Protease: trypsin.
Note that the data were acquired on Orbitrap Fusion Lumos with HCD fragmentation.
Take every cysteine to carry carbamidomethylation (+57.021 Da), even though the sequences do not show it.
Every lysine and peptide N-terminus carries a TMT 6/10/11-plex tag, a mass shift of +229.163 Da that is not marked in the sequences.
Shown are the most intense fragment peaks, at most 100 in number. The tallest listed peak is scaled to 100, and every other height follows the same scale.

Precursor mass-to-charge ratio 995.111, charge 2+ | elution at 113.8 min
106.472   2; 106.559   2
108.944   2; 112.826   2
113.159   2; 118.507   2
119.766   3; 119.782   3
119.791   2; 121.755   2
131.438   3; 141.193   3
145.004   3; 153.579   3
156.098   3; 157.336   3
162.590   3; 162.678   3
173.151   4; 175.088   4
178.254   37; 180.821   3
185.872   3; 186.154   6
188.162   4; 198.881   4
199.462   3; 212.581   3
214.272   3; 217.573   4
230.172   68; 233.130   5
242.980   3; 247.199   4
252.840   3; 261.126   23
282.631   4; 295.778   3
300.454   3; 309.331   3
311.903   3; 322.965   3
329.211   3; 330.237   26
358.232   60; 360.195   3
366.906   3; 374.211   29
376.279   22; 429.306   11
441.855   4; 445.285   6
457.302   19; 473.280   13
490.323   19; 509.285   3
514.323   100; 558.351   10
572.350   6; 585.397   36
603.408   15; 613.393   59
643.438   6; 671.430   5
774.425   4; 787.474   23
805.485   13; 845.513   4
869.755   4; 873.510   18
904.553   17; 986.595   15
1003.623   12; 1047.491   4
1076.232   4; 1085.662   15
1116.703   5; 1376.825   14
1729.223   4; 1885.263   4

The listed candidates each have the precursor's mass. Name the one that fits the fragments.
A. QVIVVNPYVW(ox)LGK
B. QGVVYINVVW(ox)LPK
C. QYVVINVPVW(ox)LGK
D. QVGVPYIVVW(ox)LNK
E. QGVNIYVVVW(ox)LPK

It is D, QVGVPYIVVW(ox)LNK. Matched ions (b and y): 3 for A, 5 for B, 2 for C, 15 for D and 3 for E.

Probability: 0.90
Labelled peaks: 230.17 intact tag; 233.13 int PY-CO; 261.13 int PY; 330.24 a1+; 358.23 b1+; 360.20 int VPY; 374.21 int PYI; 376.28 y1+; 429.31 a2+; 457.30 b2+; 473.28 int VPYI; 490.32 y2+; 514.32 b3+; 572.35 int PYIVV; 585.40 y3-H2O+; 603.41 y3+; 613.39 b4+; 774.43 int PYIVVW(ox); 787.47 y4-H2O+; 805.49 y4+; 845.51 a6+; 873.51 b6+; 904.55 y5+; 986.60 b7+; 1003.62 y6+; 1085.66 b8+; 1116.70 y7+; 1376.83 y9+